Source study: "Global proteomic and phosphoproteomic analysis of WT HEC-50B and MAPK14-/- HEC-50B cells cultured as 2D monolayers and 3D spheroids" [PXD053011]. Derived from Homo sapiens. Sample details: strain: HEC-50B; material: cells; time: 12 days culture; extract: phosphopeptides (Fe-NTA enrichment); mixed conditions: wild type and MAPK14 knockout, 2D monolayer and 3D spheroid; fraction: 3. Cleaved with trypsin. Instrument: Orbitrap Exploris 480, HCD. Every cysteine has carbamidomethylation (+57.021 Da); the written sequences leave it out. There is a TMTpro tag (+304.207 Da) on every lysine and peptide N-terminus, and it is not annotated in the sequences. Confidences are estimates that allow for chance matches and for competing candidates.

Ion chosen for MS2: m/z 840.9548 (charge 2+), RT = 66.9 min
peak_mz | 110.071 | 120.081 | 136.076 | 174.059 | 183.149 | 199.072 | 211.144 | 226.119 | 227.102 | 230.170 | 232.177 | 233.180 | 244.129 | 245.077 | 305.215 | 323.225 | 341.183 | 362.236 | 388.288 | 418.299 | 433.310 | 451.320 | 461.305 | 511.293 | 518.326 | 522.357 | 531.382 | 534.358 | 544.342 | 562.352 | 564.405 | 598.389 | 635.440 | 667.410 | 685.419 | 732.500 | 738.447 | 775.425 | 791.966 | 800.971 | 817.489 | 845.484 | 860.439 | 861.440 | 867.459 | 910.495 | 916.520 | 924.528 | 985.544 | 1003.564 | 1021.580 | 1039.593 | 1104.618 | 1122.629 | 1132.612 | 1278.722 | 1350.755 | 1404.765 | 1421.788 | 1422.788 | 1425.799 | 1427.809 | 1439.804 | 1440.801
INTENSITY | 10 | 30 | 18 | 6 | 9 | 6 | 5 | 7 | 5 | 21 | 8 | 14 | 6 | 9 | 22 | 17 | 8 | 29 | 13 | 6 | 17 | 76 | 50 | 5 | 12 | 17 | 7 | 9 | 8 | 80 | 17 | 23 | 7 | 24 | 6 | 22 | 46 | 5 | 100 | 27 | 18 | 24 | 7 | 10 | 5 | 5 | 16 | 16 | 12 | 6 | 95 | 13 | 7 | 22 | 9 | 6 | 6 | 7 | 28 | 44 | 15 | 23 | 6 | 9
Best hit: GVTPWAS[+79.9663]FK
Certainty: 99%
Elemental formula: C64[13C]14H120N13[15N]4O21P | Calculated monoisotopic mass: 1679.8933 Da | Share of listed intensity explained: 60% | Cleavages seen: 7 of 8 | Protein: A-kinase anchor protein 12 (AKAP12, Q02952) | Protein positions: 606-614 | Protein's organism: Homo sapiens | Peptide ends: one end was not made by the enzyme
What each peak is: immonium F (120.081), cleaved tag (305.215), b1+ (362.236), a2+ (433.310), y1+ (451.320), b2+ (461.305), y6-H3PO4++ (511.293), a3+ (534.358), b3-H2O+ (544.342), b3+ (562.352), y2+ (598.389), y3-H3PO4+ (667.410), y4-H3PO4+ (738.447), prec-H3PO4++ (791.966), a5+ (817.489), b5+ (845.484), b6+ (916.520), y5-H3PO4+ (924.528), b7-H3PO4+ (985.544), y6-H3PO4+ (1021.580), y7-H3PO4+ (1122.629), b8-H3PO4+ (1132.612)